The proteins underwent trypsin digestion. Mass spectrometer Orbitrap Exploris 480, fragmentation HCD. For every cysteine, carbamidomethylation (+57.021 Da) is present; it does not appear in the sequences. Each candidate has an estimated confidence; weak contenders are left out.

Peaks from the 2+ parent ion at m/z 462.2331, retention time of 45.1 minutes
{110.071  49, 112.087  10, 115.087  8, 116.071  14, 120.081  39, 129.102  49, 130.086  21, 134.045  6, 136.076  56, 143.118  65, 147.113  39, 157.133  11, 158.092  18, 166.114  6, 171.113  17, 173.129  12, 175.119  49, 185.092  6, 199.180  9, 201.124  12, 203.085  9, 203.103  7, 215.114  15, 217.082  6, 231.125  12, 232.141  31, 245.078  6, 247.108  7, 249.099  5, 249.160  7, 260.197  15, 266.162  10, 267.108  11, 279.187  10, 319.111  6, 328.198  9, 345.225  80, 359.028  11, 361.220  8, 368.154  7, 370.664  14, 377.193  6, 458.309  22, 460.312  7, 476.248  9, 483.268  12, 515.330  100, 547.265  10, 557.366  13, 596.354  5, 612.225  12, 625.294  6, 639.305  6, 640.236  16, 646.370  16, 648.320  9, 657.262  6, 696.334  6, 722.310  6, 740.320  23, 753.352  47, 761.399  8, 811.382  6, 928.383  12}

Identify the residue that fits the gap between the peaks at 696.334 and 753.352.
Between the peaks lies a gap of 57.018, matching glycine (G), for which the residue mass is 57.021.

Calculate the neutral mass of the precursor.
922.452 Da, i.e. (m/z − 1.00728) × 2.

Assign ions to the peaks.
175.119 (y1); 361.220 (y3); 476.248 (y4); 639.305 (y5); 696.334 (y6); 753.352 (y7); 171.113 (b2); 158.092 (y1-NH3); 143.118 (a2); 112.087 (Imm-R-NH3); 136.076 (Imm-Y)

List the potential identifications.
  GLGGYDVSR (confidence 99%)
Likely interfering peptide: KHETEDMGILGR (3+), giving 232.141 (y2); 266.162 (b2); 345.225 (y3); 458.309 (y4); 515.330 (y5); 625.294 (b5); 646.370 (y6); 740.320 (b6); 761.399 (y7); 928.383 (b8)